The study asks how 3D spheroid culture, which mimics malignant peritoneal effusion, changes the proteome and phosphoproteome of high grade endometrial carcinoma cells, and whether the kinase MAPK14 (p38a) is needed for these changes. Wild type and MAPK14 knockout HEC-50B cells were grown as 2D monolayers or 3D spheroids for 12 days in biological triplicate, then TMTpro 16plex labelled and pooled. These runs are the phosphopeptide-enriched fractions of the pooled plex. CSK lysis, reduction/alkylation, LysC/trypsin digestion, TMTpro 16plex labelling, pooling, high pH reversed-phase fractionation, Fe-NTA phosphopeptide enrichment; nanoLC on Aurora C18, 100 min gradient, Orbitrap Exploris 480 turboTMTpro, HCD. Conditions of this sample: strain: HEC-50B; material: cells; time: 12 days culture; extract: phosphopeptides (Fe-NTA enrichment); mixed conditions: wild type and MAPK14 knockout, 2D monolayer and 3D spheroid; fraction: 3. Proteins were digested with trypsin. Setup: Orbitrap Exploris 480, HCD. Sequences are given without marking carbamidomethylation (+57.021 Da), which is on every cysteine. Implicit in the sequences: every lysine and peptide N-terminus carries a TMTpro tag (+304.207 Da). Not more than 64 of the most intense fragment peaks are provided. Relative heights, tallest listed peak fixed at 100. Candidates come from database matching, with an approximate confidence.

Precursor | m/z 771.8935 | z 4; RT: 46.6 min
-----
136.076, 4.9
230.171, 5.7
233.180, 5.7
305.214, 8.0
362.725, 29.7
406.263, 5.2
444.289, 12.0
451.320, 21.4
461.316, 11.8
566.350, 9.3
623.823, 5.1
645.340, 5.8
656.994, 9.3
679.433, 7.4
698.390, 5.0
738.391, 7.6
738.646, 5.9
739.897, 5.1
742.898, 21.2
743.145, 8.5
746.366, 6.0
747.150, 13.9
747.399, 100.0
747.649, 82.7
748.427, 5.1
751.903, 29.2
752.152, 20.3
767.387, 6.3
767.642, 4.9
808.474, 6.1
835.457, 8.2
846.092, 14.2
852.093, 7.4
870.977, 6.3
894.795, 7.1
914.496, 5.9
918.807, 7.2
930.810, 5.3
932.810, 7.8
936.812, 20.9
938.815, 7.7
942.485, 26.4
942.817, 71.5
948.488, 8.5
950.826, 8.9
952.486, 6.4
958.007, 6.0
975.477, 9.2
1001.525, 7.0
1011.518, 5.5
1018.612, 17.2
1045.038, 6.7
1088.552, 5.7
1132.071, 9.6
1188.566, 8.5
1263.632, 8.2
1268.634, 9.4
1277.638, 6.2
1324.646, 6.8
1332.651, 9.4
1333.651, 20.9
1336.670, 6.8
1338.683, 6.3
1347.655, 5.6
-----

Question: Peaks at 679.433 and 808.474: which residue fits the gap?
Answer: With a residue mass of 129.043, glutamate (E) matches the gap of 129.041.

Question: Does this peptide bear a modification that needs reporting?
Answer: Yes. What should be reported: phosphorylation on S4.

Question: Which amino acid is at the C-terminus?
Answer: K, lysine.

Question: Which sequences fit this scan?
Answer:
#1 RPPS(ph)SSSSSSASSYTGRPIELDK (fairly confident)

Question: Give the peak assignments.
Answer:
ion	m/z
immonium Y	136.076
tag ion	305.214
b4-H3PO4^2	362.725
y1	451.320
b1	461.316
y2	566.350
b10-H3PO4^2	623.823
y3	679.433
b13-H3PO4^2	746.366
prec-H3PO4^4	747.399
prec-H3PO4^4+i	747.649
y10^2	748.427
prec-H2O^4	767.387
prec-NH3^4	767.642
y4	808.474
y12^2	835.457
y13^2	870.977
y14^2	914.496
y15^2	958.007
y16^2	1001.525
y6	1018.612
y17^2	1045.038
y18^2	1088.552
y19^2	1132.071
y22-H3PO4^2	1263.632
b22-H3PO4^2	1268.634

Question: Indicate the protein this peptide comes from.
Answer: Serine/threonine-protein kinase D2 (PRKD2, Q9BZL6), residues 233 to 255.

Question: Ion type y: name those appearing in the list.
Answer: y1, y2, y3, y4, y6, y10, y12, y13, y14, y15, y16, y17, y18 and y19.